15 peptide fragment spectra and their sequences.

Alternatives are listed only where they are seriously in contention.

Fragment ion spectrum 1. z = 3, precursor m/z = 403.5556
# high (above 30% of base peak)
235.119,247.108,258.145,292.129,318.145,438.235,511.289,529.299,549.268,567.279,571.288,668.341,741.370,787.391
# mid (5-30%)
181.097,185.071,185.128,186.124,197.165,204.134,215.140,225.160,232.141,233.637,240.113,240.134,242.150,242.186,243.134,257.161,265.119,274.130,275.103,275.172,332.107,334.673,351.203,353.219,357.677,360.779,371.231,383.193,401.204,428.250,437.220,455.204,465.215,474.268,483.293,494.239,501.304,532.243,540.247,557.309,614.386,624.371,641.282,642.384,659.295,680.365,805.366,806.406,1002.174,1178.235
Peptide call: KLEGTIEYQK
Certainty: almost certain, 99%
Also possible: -
Fragment matches:
275.172 y2
438.235 y3
567.279 y4
680.365 y5
242.186 b2
371.231 b3
428.250 b4
529.299 b5
642.384 b6
257.161 y2-H2O
258.145 y2-NH3
549.268 y4-H2O
225.160 b2-NH3
353.219 b3-H2O
511.289 b5-H2O
624.371 b6-H2O
501.304 a5
614.386 a6
401.204 int LEGT

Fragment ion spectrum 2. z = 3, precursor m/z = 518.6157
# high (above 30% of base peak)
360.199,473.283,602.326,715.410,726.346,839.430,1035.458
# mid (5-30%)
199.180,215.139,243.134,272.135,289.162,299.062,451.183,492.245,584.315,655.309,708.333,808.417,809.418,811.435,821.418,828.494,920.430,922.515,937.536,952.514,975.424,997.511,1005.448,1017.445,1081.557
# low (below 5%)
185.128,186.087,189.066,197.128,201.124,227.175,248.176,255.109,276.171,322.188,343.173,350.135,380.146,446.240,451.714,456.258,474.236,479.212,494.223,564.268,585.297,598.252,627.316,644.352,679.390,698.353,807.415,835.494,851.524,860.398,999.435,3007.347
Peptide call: KFTDYALLELANR
Certainty: almost certain, 99%
Also possible: -
Fragment matches:
289.162 y2
360.199 y3
473.283 y4
602.326 y5
715.410 y6
828.494 y7
276.171 b2
492.245 b4
655.309 b5
726.346 b6
839.430 b7
952.514 b8
1081.557 b9
272.135 y2-NH3
343.173 y3-NH3
456.258 y4-NH3
584.315 y5-H2O
585.297 y5-NH3
474.236 b4-H2O
708.333 b6-H2O
821.418 b7-H2O
248.176 a2
627.316 a5
698.353 a6
811.435 a7
185.128 int AL
186.087 int AN
199.180 int LL-CO
215.139 int LE-CO
227.175 int LL
243.134 int LE
350.135 int DYA
380.146 int TDY
451.183 int TDYA

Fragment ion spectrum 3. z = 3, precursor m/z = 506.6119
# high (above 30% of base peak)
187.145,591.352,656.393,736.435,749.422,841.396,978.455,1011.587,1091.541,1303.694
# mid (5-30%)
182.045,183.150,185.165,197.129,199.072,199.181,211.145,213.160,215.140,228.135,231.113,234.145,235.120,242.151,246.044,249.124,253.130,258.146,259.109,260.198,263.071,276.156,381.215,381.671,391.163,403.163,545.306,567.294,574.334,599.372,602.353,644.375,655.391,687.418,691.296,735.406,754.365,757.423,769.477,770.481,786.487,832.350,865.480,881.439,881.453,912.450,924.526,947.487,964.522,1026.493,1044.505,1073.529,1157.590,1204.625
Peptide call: TLVILHSDESYLK
Certainty: almost certain, 99%
Also possible: -
Fragment matches:
260.198 y2
754.365 y6
841.396 y7
978.455 y8
1091.541 y9
1204.625 y10
1303.694 y11
215.140 b2
1073.529 y9-H2O
197.129 b2-H2O
187.145 a2

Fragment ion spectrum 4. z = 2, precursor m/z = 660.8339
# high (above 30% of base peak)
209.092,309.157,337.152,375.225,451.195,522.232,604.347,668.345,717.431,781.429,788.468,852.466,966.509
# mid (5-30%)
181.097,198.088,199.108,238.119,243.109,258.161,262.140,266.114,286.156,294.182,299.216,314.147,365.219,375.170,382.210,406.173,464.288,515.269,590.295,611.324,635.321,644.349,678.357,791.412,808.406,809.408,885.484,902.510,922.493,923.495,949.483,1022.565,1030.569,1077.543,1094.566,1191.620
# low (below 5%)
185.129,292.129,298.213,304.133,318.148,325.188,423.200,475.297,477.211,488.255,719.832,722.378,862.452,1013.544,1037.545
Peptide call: EPGANAIGM[Oxidation]VAFK
Certainty: almost certain, 99%
Also possible: -
Fragment matches:
294.182 y2
365.219 y3
464.288 y4
611.324 y5
668.345 y6
781.429 y7
852.466 y8
966.509 y9
1037.545 y10
1094.566 y11
1191.620 y12
604.347 y6-CH4SO
717.431 y7-CH4SO
788.468 y8-CH4SO
902.510 y9-CH4SO
949.483 y9-NH3
1030.569 y11-CH4SO
1077.543 y11-NH3
209.092 b2-H2O
266.114 b3-H2O
337.152 b4-H2O
451.195 b5-H2O
522.232 b6-H2O
635.321 b7-H2O
199.108 a2
185.129 int AI
243.109 int GAN
304.133 int GM[Oxidation]V
314.147 int GANA
318.148 int IGM[Oxidation]
375.170 int GM[Oxidation]VA

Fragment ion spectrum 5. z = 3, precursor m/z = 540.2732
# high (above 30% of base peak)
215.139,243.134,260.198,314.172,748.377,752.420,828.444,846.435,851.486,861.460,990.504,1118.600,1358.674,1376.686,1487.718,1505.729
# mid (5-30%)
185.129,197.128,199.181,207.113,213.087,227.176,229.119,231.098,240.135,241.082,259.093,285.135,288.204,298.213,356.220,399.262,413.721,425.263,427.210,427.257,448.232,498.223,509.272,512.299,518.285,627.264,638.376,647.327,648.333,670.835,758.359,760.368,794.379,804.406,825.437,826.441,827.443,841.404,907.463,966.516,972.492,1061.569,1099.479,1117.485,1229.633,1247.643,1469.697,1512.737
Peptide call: IEEEKELTEEELK
Certainty: almost certain, 99%
Also possible: -
Fragment matches:
260.198 y2
518.285 y4
647.327 y5
748.377 y6
861.460 y7
990.504 y8
1118.600 y9
1247.643 y10
1376.686 y11
1505.729 y12
243.134 b2
758.359 b6
972.492 b8
1229.633 y10-H2O
1358.674 y11-H2O
1487.718 y12-H2O
215.139 a2
213.087 int TE-H2O
231.098 int TE
241.082 int EE-H2O
259.093 int EE

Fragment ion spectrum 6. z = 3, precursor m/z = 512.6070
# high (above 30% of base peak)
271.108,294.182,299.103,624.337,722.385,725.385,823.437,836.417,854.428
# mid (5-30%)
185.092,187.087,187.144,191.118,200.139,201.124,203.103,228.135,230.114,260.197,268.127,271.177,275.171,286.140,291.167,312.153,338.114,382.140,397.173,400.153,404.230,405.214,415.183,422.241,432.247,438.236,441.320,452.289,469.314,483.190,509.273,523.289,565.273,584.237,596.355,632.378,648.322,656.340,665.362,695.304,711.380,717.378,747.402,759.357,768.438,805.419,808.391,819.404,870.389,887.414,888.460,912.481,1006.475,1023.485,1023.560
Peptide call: KLNIYQQSEGDLK
Certainty: highly likely, 90%
Also possible: -
Fragment matches:
260.197 y2
432.247 y4
648.322 y6
469.314 b4
632.378 b5
759.357 y7-NH3
887.414 y8-NH3
452.289 b4-NH3
441.320 a4

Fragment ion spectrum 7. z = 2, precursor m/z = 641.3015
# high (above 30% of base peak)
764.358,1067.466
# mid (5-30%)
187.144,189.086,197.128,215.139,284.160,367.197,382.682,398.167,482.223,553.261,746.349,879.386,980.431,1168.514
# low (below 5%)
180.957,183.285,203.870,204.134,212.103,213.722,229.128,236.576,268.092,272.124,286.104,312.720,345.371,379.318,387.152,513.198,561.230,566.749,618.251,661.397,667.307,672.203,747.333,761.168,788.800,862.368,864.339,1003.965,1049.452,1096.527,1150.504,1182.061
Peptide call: ITSTDPNADYGK
Certainty: almost certain, 99%
Also possible: -
Fragment matches:
204.134 y2
367.197 y3
482.223 y4
553.261 y5
667.307 y6
764.358 y7
382.682 y7^2+
879.386 y8
980.431 y9
1067.466 y10
1168.514 y11
215.139 b2
746.349 y7-H2O
747.333 y7-NH3
1049.452 y10-H2O
1150.504 y11-H2O
197.128 b2-H2O
284.160 b3-H2O
187.144 a2
189.086 int TS
212.103 int PN
398.167 int DPNA
561.230 int PNADY
618.251 int PNADYG

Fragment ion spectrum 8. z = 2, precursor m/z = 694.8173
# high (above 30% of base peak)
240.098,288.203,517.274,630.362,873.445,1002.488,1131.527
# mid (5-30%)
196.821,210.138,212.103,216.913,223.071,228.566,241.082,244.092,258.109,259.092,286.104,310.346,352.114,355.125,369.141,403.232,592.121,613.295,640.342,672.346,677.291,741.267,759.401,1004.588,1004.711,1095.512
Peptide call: EQEENEINDIR
Certainty: almost certain, 99%
Also possible: -
Fragment matches:
288.203 y2
403.232 y3
517.274 y4
630.362 y5
759.401 y6
873.445 y7
1002.488 y8
1131.527 y9
258.109 b2
240.098 b2-H2O
241.082 b2-NH3
369.141 b3-H2O
741.267 b6-H2O
244.092 int EN
259.092 int EE

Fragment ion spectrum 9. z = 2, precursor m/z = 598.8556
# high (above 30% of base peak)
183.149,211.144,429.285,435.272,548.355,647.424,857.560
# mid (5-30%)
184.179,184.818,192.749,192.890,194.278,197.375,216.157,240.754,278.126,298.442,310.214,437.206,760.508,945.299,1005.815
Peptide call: [Gln->pyro-Glu]-QDIPIVIIFR
Certainty: almost certain, 99%
Also possible: -
Fragment matches:
435.272 y3
548.355 y4
647.424 y5
760.508 y6
857.560 y7
429.285 y7^2+
437.206 b4
183.149 int IP-CO
211.144 int IP
310.214 int PIV

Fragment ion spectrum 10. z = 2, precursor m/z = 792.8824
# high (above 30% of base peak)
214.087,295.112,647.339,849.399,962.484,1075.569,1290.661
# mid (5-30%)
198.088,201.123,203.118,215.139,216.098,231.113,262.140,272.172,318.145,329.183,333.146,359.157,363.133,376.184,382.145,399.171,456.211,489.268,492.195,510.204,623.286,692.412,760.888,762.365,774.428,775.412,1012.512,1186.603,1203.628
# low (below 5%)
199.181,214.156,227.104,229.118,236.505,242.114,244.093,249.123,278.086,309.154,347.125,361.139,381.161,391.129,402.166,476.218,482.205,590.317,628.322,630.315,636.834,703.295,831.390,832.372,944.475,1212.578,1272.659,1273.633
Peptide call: FM[Oxidation]SQILSDGTLNDK
Certainty: almost certain, 99%
Also possible: -
Fragment matches:
262.140 y2
376.184 y3
489.268 y4
590.317 y5
647.339 y6
762.365 y7
849.399 y8
962.484 y9
1075.569 y10
1203.628 y11
1290.661 y12
295.112 b2
382.145 b3
510.204 b4
623.286 b5
359.157 y3-NH3
630.315 y6-NH3
831.390 y8-H2O
832.372 y8-NH3
944.475 y9-H2O
1186.603 y11-NH3
1272.659 y12-H2O
1273.633 y12-NH3
636.834 y12-H2O^2+
231.113 b2-CH4SO
318.145 b3-CH4SO
492.195 b4-H2O
482.205 a4
760.888 precursor-CH4SO^2+
198.088 int SQ-H2O
201.123 int LS
215.139 int TL
216.098 int SQ
329.183 int SQI
361.139 int SDGT
363.133 int M[Oxidation]SQ
476.218 int M[Oxidation]SQI

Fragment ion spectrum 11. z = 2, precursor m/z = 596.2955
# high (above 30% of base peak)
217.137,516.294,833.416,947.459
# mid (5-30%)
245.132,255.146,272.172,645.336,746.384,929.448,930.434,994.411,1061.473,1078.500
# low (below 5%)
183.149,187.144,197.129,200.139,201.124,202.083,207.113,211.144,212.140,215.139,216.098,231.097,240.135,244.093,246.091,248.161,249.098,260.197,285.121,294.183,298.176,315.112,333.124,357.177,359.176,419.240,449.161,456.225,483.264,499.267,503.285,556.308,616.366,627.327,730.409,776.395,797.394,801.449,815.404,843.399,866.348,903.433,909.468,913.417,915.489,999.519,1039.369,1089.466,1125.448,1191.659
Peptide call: LMNSTEPFPR
Certainty: almost certain, 99%
Also possible: -
Fragment matches:
272.172 y2
419.240 y3
516.294 y4
645.336 y5
746.384 y6
833.416 y7
947.459 y8
1078.500 y9
245.132 b2
359.176 b3
255.146 y2-NH3
499.267 y4-NH3
627.327 y5-H2O
815.404 y7-H2O
929.448 y8-H2O
930.434 y8-NH3
1061.473 y9-NH3
217.137 a2
202.083 int NS
231.097 int TE
246.091 int MN
315.112 int MNS-H2O
333.124 int MNS

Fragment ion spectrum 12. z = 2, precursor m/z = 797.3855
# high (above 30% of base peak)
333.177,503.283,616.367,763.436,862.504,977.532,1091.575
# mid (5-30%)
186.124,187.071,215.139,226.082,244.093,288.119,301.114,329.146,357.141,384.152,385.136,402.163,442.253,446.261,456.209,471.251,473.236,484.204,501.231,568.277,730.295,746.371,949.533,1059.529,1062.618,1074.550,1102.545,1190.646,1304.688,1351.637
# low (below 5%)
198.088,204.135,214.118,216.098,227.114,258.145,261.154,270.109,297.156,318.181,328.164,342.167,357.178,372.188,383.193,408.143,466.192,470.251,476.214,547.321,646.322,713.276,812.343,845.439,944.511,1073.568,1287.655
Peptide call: EIYEDVVDEDVLR
Certainty: highly likely, 90%
Also possible: -
Fragment matches:
746.371 y6
845.439 y7
944.511 y8
1059.529 y9
1351.637 y11
215.139 a2

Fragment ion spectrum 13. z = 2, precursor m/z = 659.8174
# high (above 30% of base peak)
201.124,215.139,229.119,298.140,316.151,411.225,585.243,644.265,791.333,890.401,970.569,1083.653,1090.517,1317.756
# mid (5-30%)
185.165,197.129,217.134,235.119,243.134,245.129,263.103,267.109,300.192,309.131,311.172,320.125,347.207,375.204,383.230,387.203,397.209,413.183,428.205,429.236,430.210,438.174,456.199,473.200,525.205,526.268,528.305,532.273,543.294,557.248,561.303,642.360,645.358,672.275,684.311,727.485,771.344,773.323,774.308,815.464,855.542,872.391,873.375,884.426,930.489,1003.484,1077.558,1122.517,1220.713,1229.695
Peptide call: DLSLVFGNHEST
Certainty: almost certain, 99%
Also possible: -
Fragment matches:
473.200 y4
644.265 y6
791.333 y7
890.401 y8
1003.484 y9
1090.517 y10
229.119 b2
316.151 b3
429.236 b4
528.305 b5
773.323 y7-H2O
774.308 y7-NH3
872.391 y8-H2O
873.375 y8-NH3
298.140 b3-H2O
411.225 b4-H2O
201.124 a2
267.109 int HE
300.192 int SLV
309.131 int GNH
438.174 int GNHE
456.199 int FGNH

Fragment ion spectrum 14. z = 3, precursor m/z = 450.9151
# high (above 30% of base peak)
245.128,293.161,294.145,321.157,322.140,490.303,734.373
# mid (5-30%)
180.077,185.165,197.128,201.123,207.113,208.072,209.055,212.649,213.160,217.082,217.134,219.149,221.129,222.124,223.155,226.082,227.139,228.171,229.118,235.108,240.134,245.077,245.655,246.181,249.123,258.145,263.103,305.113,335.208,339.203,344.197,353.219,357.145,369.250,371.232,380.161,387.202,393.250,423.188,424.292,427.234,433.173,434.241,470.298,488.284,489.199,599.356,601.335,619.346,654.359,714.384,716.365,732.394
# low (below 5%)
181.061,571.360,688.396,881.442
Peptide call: EKLVFDEPFVK
Certainty: almost certain, 99%
Also possible: -
Fragment matches:
246.181 y2
393.250 y3
197.128 y3^2+
490.303 y4
245.655 y4^2+
619.346 y5
734.373 y6
881.442 y7
258.145 b2
371.232 b3
470.298 b4
732.394 b6
228.171 y2-H2O
601.335 y5-H2O
716.365 y6-H2O
240.134 b2-H2O
353.219 b3-H2O
227.139 b4-NH3^2+
599.356 b5-H2O
714.384 b6-H2O
185.165 int LV-CO
213.160 int LV
217.082 int DE-CO
217.134 int PF-CO
235.108 int FD-CO
245.077 int DE
245.128 int PF
263.103 int FD
344.197 int PFV
489.199 int FDEP

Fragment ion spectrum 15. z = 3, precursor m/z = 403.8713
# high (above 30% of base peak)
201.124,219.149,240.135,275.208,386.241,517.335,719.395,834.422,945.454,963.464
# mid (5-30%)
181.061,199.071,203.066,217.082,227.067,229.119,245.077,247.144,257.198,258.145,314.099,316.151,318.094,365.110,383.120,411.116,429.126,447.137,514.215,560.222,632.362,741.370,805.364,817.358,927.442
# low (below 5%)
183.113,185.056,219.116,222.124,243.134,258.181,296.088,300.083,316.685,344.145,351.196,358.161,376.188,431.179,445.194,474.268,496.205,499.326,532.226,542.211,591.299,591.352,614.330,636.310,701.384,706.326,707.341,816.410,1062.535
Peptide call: FVEDSDIEKK
Certainty: almost certain, 99%
Also possible: -
Fragment matches:
275.208 y2
517.335 y4
632.362 y5
316.685 y5^2+
719.395 y6
834.422 y7
963.464 y8
1062.535 y9
247.144 b2
376.188 b3
257.198 y2-H2O
258.181 y2-NH3
386.241 y3-H2O
499.326 y4-H2O
701.384 y6-H2O
351.196 y6-H2O^2+
816.410 y7-H2O
945.454 y8-H2O
219.149 a2
185.056 int DS-H2O
201.124 int VE-CO
203.066 int DS
217.082 int ED-CO
227.067 int ED-H2O
229.119 int VE
240.135 int EK-H2O
243.134 int IE
245.077 int ED
258.145 int EK
300.083 int DSD-H2O
316.151 int SDI
318.094 int DSD
344.145 int VED
358.161 int DIE
431.179 int VEDS
445.194 int SDIE
447.137 int EDSD

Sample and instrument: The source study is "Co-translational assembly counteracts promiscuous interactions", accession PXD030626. Organism: Saccharomyces cerevisiae. Proteolysis: trypsin. Measurements were performed with Orbitrap Fusion Lumos as the instrument. These are deconvoluted peaks, so an ion of higher charge, the precursor included, can appear at its 1+ m/z.